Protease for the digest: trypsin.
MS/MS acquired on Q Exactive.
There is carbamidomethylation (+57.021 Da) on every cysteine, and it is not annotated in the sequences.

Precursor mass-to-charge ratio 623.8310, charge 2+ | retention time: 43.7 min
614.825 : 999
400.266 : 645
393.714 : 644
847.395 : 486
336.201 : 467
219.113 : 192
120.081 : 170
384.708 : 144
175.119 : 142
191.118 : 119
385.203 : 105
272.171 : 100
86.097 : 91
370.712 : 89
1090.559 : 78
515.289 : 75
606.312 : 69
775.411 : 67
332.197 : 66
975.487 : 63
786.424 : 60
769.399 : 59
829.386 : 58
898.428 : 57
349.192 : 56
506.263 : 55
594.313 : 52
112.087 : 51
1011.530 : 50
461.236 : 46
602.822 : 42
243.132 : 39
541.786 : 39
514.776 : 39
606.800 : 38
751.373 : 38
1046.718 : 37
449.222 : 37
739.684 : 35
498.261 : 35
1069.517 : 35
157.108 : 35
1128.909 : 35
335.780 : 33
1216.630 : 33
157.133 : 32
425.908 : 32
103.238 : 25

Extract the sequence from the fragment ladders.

Precursor neutral mass is 1245.647 Da (m/z 623.8310, charge state 2+).

y ions: C-terminus first, starting mass water plus a proton (19.018):
y1 175.119: +156.101 = R
y2 272.171: +97.052 = P
y3 400.266: +128.095 = K
y4 515.289: +115.023 = D
y6 786.424: +271.135 = perhaps D + R (order unknown)
Last y ion to whole peptide (MH+): 460.23 = a gap that this step does not resolve

Take a proton (1.007) as the start and read the b series from the N-terminus:
b2 219.113: +218.106 = perhaps A + F (order unknown)
b3 332.197: +113.084 = L/I
b4 461.236: +129.039 = E
b? 847.395: +386.159 = a gap that this step does not resolve
b? 975.487: +128.092 = K
The gap from the last b ion to the whole peptide (MH+, less water) is 253.16, which corresponds to perhaps P + R (order unknown)

Putting the steps together: [218.106 Da]LE[271.135 Da]DKPR. This is not a full sequence. Each L may be isoleucine.

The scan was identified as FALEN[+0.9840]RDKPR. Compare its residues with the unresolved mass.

- FA: calculated 218.106, observed 218.106
- N[+0.9840]R: calculated 271.128, observed 271.135
Whole peptide: calculated 1245.647 Da, measured 1245.647.

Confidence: near certain
Ion assignments:
m/z 86.097: imm. L/I
m/z 112.087: imm. R-NH3
m/z 120.081: imm. F
m/z 157.108: y_1-H2O
m/z 175.119: y_1
m/z 191.118: a_2
m/z 219.113: b_2
m/z 243.132: int(LE)
m/z 272.171: y_2
m/z 332.197: b_3
m/z 336.201: y_5^2
m/z 384.708: y_6-H2O^2
m/z 385.203: y_6-NH3^2
m/z 393.714: y_6^2
m/z 400.266: y_3
m/z 461.236: b_4
m/z 506.263: y_8-NH3^2
m/z 514.776: y_8^2
m/z 515.289: y_4
m/z 541.786: y_9-NH3^2
m/z 614.825: precursor-H2O^2
m/z 769.399: y_6-NH3
m/z 786.424: y_6
m/z 829.386: b_7-H2O
m/z 847.395: b_7
m/z 975.487: b_8
m/z 1011.530: y_8-NH3